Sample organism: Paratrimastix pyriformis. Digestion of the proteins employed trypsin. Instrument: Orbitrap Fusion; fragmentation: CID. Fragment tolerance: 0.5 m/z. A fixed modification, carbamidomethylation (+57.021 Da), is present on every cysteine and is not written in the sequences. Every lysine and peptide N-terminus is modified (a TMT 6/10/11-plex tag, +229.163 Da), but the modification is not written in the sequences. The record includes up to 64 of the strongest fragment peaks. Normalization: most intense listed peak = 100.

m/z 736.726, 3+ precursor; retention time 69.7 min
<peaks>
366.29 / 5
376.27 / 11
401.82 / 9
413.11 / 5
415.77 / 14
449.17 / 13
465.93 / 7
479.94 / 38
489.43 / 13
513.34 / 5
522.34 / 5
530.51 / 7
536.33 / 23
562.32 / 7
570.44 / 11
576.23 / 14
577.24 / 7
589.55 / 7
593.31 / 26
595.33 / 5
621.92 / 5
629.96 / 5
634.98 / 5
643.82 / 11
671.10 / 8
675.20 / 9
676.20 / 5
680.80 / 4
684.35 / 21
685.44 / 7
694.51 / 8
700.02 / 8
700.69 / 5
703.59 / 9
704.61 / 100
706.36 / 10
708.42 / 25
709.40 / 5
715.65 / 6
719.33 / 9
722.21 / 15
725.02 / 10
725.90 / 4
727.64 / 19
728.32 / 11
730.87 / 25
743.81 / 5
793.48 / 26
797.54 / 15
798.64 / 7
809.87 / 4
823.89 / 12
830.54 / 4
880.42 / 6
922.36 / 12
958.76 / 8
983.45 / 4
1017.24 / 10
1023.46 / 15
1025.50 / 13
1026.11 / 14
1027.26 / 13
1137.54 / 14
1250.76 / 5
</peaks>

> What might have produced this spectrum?
KSGVQLNTEACIGCGR
Match probability: 0.99
Competing matches: n/a

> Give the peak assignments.
366.29 -> b3²⁺ | 415.77 -> b4²⁺ | 449.17 -> y4 | 479.94 -> b5²⁺ | 536.33 -> b6²⁺ | 562.32 -> y5 | 593.31 -> b7²⁺ | 634.98 -> b8-H2O²⁺ | 643.82 -> b8²⁺ | 680.80 -> y12-H2O²⁺ | 708.42 -> b9²⁺ | 722.21 -> y6 | 793.48 -> y7 | 823.89 -> b11²⁺ | 830.54 -> b4 | 880.42 -> b12²⁺ | 922.36 -> y8 | 958.76 -> b5 | 1023.46 -> y9 | 1137.54 -> y10